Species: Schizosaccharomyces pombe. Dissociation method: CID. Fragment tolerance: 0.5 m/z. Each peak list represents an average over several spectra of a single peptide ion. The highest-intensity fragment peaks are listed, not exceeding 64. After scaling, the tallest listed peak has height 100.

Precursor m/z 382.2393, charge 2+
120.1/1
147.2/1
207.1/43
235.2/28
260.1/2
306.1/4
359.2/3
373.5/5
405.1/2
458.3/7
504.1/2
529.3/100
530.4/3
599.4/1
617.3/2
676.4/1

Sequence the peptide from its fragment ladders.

Since the precursor at m/z 382.2393 has charge 2+, its neutral mass is 762.464 Da.

y ions, from the C-terminus, starting at water plus a proton (19.018):
y2 260.1: +241.1 = tentatively K/Q + L/I, order unknown
y3 359.2: +99.1 = V
y4 458.3: +99.1 = V
y5 529.3: +71.0 = A
Between the last y ion and the whole peptide (MH+): 234.2 = a stretch of undetermined residues

b ladder (N-terminus first), start = proton (1.007):
b ion 235.2: +234.2 = a stretch of undetermined residues
b ion 306.1: +70.9 = A
b ion 617.3: +311.2 = a stretch of undetermined residues
Step from the final b ion to the whole peptide (MH+ - H2O): 128.2 = K/Q

Across the two ladders, b 617.3 to the complement of y 260.1: 112.9 = L/I

Combined: [234.2]AVVL(K/Q). These steps give only the mass of each gap. L stands for leucine or isoleucine, which have the same mass.

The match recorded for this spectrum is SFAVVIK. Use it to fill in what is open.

SF weighs 234.100, for the gap of 234.2.
Whole peptide: calculated 762.464 Da, measured 762.464.

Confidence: 99%
Fragment ions:
207.1 → a(2)
235.2 → b(2)
260.1 → y(2)
306.1 → b(3)
359.2 → y(3)
458.3 → y(4)
529.3 → y(5)
530.4 → y(5) isotope
617.3 → b(6)